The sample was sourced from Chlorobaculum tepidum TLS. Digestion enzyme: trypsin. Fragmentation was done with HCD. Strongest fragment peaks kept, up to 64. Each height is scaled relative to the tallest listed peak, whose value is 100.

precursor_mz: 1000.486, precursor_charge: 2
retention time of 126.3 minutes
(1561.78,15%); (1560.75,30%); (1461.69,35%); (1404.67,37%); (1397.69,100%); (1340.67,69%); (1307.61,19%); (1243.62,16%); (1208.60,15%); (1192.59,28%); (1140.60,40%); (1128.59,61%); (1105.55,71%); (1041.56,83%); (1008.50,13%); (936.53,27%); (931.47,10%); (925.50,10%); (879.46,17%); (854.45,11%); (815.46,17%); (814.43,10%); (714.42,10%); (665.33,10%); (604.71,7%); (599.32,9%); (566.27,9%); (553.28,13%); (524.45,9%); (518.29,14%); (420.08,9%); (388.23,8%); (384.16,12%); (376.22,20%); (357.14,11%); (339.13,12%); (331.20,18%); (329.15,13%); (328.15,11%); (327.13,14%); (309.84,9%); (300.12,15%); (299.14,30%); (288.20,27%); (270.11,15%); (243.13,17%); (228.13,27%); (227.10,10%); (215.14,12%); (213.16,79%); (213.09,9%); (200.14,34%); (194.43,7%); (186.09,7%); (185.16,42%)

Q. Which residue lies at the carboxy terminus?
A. That is arginine (R).

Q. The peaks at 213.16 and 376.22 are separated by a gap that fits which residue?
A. Taking the difference yields 163.06, in agreement with tyrosine (Y), residue mass 163.06.

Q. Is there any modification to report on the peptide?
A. Yes - oxidation on M13.

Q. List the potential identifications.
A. VLYYGPDSPETLM[Oxidation]TELR
Chance of being right: 0.99
Could also be: nothing close

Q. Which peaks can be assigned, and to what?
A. y_2 (288.20), y_4 (518.29), y_5 (665.33), y_7 (879.46), y_8 (1008.50), y_9 (1105.55), y_9++ (553.28), y_10 (1192.59), y_11 (1307.61), y_12 (1404.67), y_13 (1461.69), b_2 (213.16), b_3 (376.22), y_7-CH4SO (815.46), y_9-CH4SO (1041.56), y_10-CH4SO (1128.59), y_11-CH4SO (1243.62), y_12-CH4SO (1340.67), y_13-CH4SO (1397.69), y_14-CH4SO (1560.75), a_2 (185.16), internal GPD (270.11), internal PDS (300.12), internal PET (328.15), internal GPDS (357.14), internal YYG (384.16)

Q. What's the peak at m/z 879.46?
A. At m/z 879.46 the ion is y_7, which denotes the last 7 residues (TLMTELR), charge 1+.